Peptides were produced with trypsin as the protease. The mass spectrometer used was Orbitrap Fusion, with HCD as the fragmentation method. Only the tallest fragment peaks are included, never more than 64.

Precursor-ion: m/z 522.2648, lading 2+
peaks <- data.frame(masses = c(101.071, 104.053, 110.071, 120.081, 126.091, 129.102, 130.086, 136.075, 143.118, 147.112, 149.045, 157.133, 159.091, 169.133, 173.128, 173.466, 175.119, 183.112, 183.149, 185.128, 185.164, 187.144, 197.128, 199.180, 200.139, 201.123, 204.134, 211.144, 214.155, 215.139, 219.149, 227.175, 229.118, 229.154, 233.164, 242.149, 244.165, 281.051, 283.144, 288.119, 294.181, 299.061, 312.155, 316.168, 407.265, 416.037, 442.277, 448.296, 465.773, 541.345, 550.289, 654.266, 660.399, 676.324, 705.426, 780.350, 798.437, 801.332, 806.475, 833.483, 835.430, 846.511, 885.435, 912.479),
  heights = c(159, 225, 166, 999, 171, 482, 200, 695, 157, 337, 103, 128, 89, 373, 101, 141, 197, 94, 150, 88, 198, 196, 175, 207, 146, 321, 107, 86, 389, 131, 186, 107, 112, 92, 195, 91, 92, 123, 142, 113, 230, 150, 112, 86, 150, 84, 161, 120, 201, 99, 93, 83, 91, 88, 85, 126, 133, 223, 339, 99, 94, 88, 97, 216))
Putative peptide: MNDYILFK
Conf.: medium
Could also be: MNDYIIFK (very low)
Fragment matches (first sequence): immonium F at 120.08 | immonium Y at 136.08 | y(1)-H2O at 129.10 | y(1) at 147.11 | y(2) at 294.18 | immonium M at 104.05 | y(7) at 912.48 | y(1)-NH3 at 130.09 | y(3) at 407.27 | y(6) at 798.44